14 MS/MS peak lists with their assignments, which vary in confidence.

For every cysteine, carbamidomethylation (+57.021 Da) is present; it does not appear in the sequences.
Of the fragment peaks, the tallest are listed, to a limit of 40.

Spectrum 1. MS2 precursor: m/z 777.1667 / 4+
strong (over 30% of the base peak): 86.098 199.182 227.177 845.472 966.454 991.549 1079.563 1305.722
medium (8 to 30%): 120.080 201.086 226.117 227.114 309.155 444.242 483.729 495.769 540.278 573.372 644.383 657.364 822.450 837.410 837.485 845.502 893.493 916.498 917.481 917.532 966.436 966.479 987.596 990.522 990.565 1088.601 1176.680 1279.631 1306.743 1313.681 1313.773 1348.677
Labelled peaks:
y5	573.372
y8	845.472
y9	916.498
y11	1088.601
y13	1313.681
y13++	657.364
b2	227.177
b7	837.485
b10	1176.680
b11	1305.722
b8-NH3	917.532
a2	199.182
imm. L/I	86.098
First choice: LLIPERDPLEEIAESSPQTAANSAAELLK
ID confidence: 90%
Could also be: nothing close
Modifications: none | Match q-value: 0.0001 | Neutral mass: 3104.638 Da

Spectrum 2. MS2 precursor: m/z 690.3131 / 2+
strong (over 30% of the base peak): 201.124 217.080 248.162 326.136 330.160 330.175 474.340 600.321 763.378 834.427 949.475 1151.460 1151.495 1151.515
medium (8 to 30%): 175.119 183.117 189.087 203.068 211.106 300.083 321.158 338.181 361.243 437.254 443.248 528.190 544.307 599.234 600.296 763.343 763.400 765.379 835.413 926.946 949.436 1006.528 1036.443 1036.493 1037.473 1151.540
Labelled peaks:
y1	175.119
y2	338.181
y3	437.254
y4	600.321
y5	763.378
y6	834.427
y7	949.436
y8	1036.493
y9	1151.495
y2-NH3	321.158
b2-H2O	211.106
b3-H2O	326.136
b5-H2O	528.190
b6-H2O	599.234
a2	201.124
internal DS	203.068
First choice: EVDSDAYYVYR
ID confidence: 99%
Could also be: nothing close
Modifications: none | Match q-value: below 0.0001 | Neutral mass: 1378.612 Da

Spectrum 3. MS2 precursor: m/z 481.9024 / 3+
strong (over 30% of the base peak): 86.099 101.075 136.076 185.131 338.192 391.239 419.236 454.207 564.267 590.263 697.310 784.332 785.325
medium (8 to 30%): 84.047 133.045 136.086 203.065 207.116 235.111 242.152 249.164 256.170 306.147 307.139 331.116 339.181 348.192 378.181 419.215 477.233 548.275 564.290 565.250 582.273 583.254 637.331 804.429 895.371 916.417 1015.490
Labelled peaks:
y2	307.139
y3	454.207
y4	582.273
y5	697.310
y6	784.332
b2	185.131
b3	256.170
b4	419.236
y4-H2O	564.267
y4-NH3	565.250
y7-NH3	895.371
a4	391.239
internal AAY	306.147
internal AYL	348.192
imm. Q-NH3	84.047
imm. L/I	86.099
imm. C(cam)	133.045
imm. Y	136.076
First choice: IAAYLQSDQFCK
ID confidence: 99%
Could also be: nothing close
Modifications: only the fixed ones | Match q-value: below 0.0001 | Neutral mass: 1442.685 Da

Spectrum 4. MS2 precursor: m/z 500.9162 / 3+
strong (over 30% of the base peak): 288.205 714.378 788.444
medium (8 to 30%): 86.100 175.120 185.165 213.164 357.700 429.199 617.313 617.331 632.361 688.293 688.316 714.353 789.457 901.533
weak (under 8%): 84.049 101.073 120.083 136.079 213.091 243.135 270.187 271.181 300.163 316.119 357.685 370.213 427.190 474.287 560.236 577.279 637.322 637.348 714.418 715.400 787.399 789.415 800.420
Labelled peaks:
y1	175.120
y2	288.205
y5	617.331
y6	714.378
b2	243.135
b4	429.199
b5	560.236
b6	688.293
y2-NH3	271.181
y5-H2O++	300.163
imm. Q	101.073
First choice: IEGEMQVPDVDIR
ID confidence: 99%
Could also be: nothing close
Modifications: none | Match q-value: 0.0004 | Neutral mass: 1499.727 Da

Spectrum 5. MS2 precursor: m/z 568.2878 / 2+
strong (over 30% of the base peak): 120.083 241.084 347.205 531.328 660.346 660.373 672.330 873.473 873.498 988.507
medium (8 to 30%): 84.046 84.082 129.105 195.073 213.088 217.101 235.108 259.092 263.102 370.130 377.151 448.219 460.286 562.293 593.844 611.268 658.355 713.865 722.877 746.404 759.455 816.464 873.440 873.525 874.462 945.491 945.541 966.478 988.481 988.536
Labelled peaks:
y3	347.205
y4	460.286
y5	531.328
y6	660.373
y8	816.464
y9	873.473
y10	988.507
b2	263.102
b4	377.151
a2	235.108
imm. F	120.083
First choice: FDGGVEAIATR
ID confidence: 99%
Could also be: nothing close
Modifications: none | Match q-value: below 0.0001 | Neutral mass: 1134.561 Da

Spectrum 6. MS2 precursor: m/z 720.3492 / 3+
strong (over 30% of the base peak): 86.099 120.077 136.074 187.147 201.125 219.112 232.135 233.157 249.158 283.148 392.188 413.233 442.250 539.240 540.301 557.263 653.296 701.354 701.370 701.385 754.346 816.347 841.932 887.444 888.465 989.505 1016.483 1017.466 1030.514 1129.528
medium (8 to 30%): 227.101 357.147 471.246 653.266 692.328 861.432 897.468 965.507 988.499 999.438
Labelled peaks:
y4	539.240
y5	653.266
y6	816.347
y9	1129.528
y12++	754.346
b3	392.188
y8-NH3	999.438
a2	249.158
imm. L/I	86.099
imm. Y	136.074
First choice: YLDLFTNYISLYNTCMK
ID confidence: 90%
Could also be: nothing close
Modifications: only the fixed ones | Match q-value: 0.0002 | Neutral mass: 2158.026 Da

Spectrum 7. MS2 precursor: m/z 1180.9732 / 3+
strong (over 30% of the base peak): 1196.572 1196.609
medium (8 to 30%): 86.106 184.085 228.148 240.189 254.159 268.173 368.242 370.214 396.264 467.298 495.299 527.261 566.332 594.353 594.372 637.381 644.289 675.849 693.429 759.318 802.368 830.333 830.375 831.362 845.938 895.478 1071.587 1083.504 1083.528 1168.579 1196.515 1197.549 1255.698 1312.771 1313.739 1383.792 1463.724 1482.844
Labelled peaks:
y4	566.332
y9	1071.587
y11	1255.698
y14	1482.844
b6	644.289
b7	759.318
b11	1083.504
b12	1196.572
b15	1463.724
b18++	845.938
b19++	895.478
First choice: KEGEEADAPGVIPGIVGAVVVAVAGAISSFIAYQKK
ID confidence: 90%
Could also be: nothing close
Modifications: none | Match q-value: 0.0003 | Neutral mass: 3539.898 Da

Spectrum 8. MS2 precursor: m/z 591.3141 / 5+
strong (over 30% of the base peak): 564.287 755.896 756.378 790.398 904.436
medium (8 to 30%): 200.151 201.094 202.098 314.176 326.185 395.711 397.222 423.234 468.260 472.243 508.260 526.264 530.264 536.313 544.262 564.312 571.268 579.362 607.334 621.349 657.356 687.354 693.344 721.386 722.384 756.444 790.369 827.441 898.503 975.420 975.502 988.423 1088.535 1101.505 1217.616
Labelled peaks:
y4	564.287
y5	693.344
y6	790.398
y7	904.436
y10	1217.616
y13++	755.896
b3	314.176
b5	544.262
b6	657.356
b9	898.503
b5-H2O	526.264
internal PPVEL	536.313
First choice: EAIETIVAAMSNLVPPVELANPENQFR
ID confidence: 90%
Could also be: nothing close
Modifications: none | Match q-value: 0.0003 | Neutral mass: 2951.534 Da

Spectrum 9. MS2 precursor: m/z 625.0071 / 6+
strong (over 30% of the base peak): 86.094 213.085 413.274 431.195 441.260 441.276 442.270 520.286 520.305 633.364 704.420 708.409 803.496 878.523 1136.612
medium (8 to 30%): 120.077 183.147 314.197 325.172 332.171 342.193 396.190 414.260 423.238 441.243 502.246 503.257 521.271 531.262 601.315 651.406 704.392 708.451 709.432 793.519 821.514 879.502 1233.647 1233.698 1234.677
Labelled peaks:
y3	423.238
y4	520.286
y5	633.364
y6	704.420
y10	1136.612
y11	1233.647
b4	342.193
b5	441.260
b7	651.406
b8	708.409
b9	821.514
b10	878.523
b14	1233.698
y4-NH3	503.257
b6-H2O	520.305
b9-H2O	803.496
a4	314.197
internal PD	213.085
internal PDFA	431.195
imm. L/I	86.094
First choice: RGGAVPIGIGIGNADITEMQTISFIPDFAVAIPTFR
ID confidence: 90%
Could also be: nothing close
Modifications: none | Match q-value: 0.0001 | Neutral mass: 3743.999 Da

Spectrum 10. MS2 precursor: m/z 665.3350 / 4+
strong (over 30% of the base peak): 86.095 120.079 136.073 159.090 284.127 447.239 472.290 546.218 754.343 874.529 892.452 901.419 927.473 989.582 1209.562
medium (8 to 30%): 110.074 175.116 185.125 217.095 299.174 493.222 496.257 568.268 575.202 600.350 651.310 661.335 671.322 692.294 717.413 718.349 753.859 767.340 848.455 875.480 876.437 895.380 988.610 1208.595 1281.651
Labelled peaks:
y1	175.116
y5	651.310
y7	895.380
y11++	661.335
y12++	718.349
y13++	753.859
y16++	927.473
b6	692.294
b5-H2O	575.202
internal LAN	299.174
imm. L/I	86.095
imm. F	120.079
imm. Y	136.073
First choice: EQGYDVIAYLANIGQKEDFEEAR
ID confidence: 90%
Could also be: nothing close
Modifications: none | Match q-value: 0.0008 | Neutral mass: 2657.311 Da

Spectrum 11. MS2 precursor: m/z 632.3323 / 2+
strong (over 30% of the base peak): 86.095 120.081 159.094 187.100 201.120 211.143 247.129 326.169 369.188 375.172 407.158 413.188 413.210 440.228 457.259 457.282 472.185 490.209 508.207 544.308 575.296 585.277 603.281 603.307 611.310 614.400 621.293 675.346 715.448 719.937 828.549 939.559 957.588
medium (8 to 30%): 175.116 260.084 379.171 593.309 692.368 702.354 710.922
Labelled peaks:
y2	247.129
y4	457.259
y5	544.308
b3	260.084
b4	407.158
b5	508.207
b6	621.293
b6-H2O	603.281
b7-H2O	702.354
imm. L/I	86.095
imm. F	120.081
First choice: DSGFTIVSPLDI
ID confidence: 99%
Could also be: nothing close
Modifications: none | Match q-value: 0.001 | Neutral mass: 1262.650 Da

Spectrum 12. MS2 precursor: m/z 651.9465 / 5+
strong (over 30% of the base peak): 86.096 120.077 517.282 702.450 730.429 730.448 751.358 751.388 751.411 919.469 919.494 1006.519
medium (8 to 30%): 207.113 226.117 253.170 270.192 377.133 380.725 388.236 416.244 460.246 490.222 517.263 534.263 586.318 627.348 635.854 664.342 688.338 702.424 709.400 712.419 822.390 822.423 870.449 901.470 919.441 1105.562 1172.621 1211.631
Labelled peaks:
y3	388.236
y4	517.282
y5	664.342
y6	751.388
y7	822.423
y8	919.469
y8++	460.246
y9	1006.519
y10	1105.562
b2	270.192
b6	730.429
b10++	586.318
b11++	635.854
y8-H2O	901.470
b2-NH3	253.170
b6-H2O	712.419
b11-NH3++	627.348
internal PQTDVF	688.338
imm. L/I	86.096
First choice: LRPLSYPQTDVFLICFSLVSPASFENVR
ID confidence: 90%
Could also be: nothing close
Modifications: only the fixed ones | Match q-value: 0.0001 | Neutral mass: 3254.696 Da

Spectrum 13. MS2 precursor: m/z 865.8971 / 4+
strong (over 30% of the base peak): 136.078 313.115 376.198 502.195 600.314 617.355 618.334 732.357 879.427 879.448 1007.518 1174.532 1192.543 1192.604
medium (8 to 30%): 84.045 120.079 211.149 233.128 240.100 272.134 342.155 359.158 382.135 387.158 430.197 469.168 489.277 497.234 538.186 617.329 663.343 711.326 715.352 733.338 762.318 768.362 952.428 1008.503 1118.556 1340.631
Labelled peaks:
y3	376.198
y4	489.277
y5	617.329
y6	732.357
y7	879.427
y21++	1192.543
y2-NH3	272.134
y5-NH3	600.314
y10-H2O	1174.532
b3-H2O	313.115
internal PLNGD	497.234
imm. E-H2O	84.045
imm. F	120.079
imm. Y	136.078
First choice: ENSSSSSTPLSNGPLNGDVDYFGQQFDQISNR
ID confidence: 60%
Could also be: none of these, 40%
Neutral mass: 3459.559 Da

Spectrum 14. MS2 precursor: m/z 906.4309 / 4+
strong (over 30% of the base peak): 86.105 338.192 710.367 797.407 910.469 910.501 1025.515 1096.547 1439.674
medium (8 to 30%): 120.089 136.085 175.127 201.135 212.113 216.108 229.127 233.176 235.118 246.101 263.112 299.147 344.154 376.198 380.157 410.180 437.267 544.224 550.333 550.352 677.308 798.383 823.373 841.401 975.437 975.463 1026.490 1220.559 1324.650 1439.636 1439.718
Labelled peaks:
y4	550.333
y5	710.367
y6	797.407
y7	910.469
y8	1025.515
y9	1096.547
y11	1324.650
y12	1439.674
b5	544.224
b8	841.401
y24-NH3++	1439.718
b8-H2O	823.373
First choice: MNPNSPSITYDISQLFDFIDDLADLSCLVYR
ID confidence: 90%
Could also be: nothing close
Modifications: only the fixed ones | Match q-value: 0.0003 | Neutral mass: 3621.694 Da

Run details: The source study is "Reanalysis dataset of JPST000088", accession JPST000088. Sample: Homo sapiens. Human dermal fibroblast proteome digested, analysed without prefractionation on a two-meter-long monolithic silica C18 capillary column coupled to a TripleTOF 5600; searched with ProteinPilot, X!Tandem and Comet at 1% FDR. Enzymatic digestion was performed using trypsin. Measured on TripleTOF 5600.